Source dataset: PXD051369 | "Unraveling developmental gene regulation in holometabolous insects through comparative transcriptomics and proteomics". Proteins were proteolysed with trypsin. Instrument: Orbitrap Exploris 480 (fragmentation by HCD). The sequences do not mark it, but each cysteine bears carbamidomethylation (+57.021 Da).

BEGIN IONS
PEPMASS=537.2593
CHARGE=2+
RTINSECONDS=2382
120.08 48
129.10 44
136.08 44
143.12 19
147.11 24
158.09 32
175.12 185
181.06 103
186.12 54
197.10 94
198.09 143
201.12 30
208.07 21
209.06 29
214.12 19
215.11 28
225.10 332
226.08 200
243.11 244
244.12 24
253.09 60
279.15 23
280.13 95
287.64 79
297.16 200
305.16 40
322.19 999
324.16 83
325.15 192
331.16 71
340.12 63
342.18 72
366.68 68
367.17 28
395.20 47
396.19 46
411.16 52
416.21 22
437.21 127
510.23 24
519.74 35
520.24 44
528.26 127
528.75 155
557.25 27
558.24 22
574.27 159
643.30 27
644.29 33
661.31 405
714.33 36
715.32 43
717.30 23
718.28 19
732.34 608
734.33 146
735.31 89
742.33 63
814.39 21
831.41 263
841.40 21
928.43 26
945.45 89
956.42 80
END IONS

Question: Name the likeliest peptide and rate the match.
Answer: QNVASHDFR [confident]

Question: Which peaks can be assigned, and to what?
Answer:
120.08	F immonium
158.09	y1-NH3+
175.12	y1+
186.12	internal NV-CO
214.12	internal NV
215.11	a2+
225.10	b2-H2O+
226.08	b2-NH3+
243.11	b2+
253.09	internal HD
287.64	y4++
305.16	y2-NH3+
322.19	y2+
324.16	b3-H2O+
325.15	b3-NH3+
331.16	y5++
340.12	internal SHD
342.18	b3+
366.68	y6++
395.20	b4-H2O+
396.19	b4-NH3+
411.16	internal ASHD
416.21	y7++
437.21	y3+
528.26	precursor-H2O++
528.75	precursor-NH3++
557.25	y4-NH3+
574.27	y4+
643.30	y5-H2O+
661.31	y5+
714.33	y6-H2O+
715.32	y6-NH3+
732.34	y6+
735.31	b7-NH3+
814.39	y7-NH3+
831.41	y7+
928.43	y8-NH3+
945.45	y8+

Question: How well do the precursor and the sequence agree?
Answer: We calculate m/z 537.2598, so the error is -0.9 ppm.

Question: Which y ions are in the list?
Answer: y1, y2, y3, y4, y5, y6, y7 and y8.